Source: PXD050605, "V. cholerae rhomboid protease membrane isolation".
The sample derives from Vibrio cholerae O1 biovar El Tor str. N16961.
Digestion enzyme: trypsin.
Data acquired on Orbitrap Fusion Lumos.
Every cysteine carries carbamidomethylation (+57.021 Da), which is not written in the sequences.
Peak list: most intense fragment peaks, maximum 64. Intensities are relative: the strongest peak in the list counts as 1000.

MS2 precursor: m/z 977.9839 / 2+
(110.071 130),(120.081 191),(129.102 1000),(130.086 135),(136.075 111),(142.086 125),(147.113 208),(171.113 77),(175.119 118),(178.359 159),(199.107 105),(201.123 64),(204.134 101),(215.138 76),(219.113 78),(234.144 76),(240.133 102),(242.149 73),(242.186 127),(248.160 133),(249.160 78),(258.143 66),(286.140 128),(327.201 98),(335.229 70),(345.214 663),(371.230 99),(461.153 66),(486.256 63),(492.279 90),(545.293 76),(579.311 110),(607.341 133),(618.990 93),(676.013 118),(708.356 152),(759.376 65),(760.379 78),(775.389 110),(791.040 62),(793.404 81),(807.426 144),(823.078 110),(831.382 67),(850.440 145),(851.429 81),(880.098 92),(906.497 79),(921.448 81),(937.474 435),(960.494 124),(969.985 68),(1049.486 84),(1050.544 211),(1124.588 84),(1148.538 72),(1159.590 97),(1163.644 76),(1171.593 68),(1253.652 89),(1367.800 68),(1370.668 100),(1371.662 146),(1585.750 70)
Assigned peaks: [(120.08, "imm. F"), (129.10, "y1-H2O"), (130.09, "y1-NH3"), (147.11, "y1"), (242.19, "b2"), (248.16, "y2"), (327.20, "y3-H2O"), (345.21, "y3"), (371.23, "b3"), (461.15, "internal EDTD"), (486.26, "b4"), (492.28, "y4"), (579.31, "y5"), (708.36, "y6"), (807.43, "y7"), (831.38, "b7"), (906.50, "y8"), (921.45, "y16 2+"), (960.49, "y9-NH3"), (1049.49, "b9"), (1124.59, "y10"), (1148.54, "b10"), (1253.65, "y11")]
Best candidate: LKEDTDEFAVVESFPTK, 99%
Mods: none
Precursor error: -2.0 ppm
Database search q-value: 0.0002
From protein: Translation initiation factor IF-3 (infC, O68844)
Residues: 152-168
Neutral mass: 1953.953 Da